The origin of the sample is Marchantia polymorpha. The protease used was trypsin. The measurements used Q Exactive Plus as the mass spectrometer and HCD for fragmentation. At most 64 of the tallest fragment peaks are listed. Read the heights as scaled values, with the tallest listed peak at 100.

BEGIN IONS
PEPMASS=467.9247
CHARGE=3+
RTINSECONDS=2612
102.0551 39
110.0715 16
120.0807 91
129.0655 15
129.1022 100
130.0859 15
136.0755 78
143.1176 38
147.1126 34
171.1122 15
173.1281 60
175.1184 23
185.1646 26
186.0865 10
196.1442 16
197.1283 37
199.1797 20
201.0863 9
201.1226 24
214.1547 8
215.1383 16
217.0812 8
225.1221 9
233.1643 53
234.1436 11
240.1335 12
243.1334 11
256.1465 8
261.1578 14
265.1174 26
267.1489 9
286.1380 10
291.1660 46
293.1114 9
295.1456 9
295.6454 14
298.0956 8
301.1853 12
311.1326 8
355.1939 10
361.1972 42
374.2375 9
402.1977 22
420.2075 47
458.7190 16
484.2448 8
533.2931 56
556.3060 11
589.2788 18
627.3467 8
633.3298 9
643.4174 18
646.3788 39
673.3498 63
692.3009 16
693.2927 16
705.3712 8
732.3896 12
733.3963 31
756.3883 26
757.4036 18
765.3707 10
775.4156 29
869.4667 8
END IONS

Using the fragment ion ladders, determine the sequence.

Given a precursor m/z of 467.9247 and a charge of 3+, the neutral mass equals 1400.752 Da.

y ladder, read from the C-terminal end, beginning with water plus a proton (19.018):
y1 147.1126: +128.0948 = K
y2 234.1436: +87.0310 = S
y3 291.1660: +57.0224 = G
y4 420.2075: +129.0415 = E
y5 533.2931: +113.0856 = L/I
y6 646.3788: +113.0857 = L/I
y7 775.4156: +129.0368 = E
From the end of the y ladder to the whole peptide (MH+): 626.34 = residues left unassigned

b ladder, starting at 1.007 for a proton, read from the N-terminus:
b ion 556.3060: +555.2987 = residues left unassigned
b ion 627.3467: +71.0407 = A
b ion 756.3883: +129.0416 = E
b ion 869.4667: +113.0784 = L/I

These steps get as far as [gap 555.2987]AELLEGSK, leaving the gaps open. L = Leu or Ile.

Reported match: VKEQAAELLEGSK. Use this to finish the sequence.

VKEQA weighs 555.302, for the gap of 555.2987.
Calculated mass 1400.751 Da; observed 1400.752 Da.

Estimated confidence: firm
Labelled peaks: 102.06 -> E immonium | 129.10 -> y1-H2O | 130.09 -> y1-NH3 | 147.11 -> y1 | 234.14 -> y2 | 267.15 -> y5++ | 291.17 -> y3 | 402.20 -> y4-H2O | 420.21 -> y4 | 533.29 -> y5 | 556.31 -> b5 | 627.35 -> b6 | 646.38 -> y6 | 756.39 -> b7 | 757.40 -> y7-H2O | 775.42 -> y7 | 869.47 -> b8